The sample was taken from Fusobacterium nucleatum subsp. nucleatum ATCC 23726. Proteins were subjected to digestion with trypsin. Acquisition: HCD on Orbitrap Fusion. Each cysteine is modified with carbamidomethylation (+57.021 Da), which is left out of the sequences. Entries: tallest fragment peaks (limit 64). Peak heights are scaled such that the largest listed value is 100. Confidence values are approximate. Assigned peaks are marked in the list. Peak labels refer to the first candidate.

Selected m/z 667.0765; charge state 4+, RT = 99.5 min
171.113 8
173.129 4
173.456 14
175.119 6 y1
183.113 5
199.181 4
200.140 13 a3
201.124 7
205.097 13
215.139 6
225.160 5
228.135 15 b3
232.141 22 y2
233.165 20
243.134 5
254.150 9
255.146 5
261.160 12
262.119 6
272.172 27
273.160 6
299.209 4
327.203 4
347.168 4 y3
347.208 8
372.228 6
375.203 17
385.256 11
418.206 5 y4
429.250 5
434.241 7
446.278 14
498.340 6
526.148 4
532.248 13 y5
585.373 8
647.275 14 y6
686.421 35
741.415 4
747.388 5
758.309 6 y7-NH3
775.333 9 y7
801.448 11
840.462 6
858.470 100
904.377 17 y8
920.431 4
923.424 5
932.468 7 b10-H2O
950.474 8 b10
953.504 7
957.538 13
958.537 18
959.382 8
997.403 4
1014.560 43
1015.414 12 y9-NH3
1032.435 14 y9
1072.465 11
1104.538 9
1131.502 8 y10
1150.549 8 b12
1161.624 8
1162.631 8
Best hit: GGLSEAQHGIAELGTIVQEQDNADGR
Confidence in the match: 99%
Molecular formula: C109H177N35O43; Calculated monoisotopic mass: 2664.2739 Da; Matched intensity: 25%; Backbone bonds with an ion: 13 of 25; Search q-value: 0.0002; Order not shown by the fragments: G1-L3, S4-I10, A11-E12, L13-I16